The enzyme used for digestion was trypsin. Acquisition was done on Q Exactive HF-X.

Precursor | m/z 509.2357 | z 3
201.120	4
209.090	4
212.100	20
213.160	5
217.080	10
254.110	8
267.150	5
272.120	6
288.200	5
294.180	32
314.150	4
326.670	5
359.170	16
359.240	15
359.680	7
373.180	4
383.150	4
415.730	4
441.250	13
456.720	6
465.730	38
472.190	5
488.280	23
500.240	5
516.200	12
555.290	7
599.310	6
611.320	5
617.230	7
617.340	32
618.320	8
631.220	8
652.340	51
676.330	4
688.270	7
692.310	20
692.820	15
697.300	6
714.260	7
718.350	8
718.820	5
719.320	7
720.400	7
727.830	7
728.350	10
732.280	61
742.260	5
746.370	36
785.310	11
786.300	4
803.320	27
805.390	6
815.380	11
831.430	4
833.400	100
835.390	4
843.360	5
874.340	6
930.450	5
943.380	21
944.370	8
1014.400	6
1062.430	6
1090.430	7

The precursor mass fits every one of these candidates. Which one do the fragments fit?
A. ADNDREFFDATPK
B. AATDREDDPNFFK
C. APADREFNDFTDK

Option B, AATDREDDPNFFK. Matches (b and y ions) = 1 for A, 8 for B and 1 for C.

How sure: 99%
What each peak is:
- y2, 294.180
- y5^2, 326.670
- y3, 441.250
- y4, 555.290
- y5, 652.340
- y11^2, 692.310
- y12-18^2, 718.820
- y12-17^2, 719.320
- y12^2, 727.830
- b8, 874.340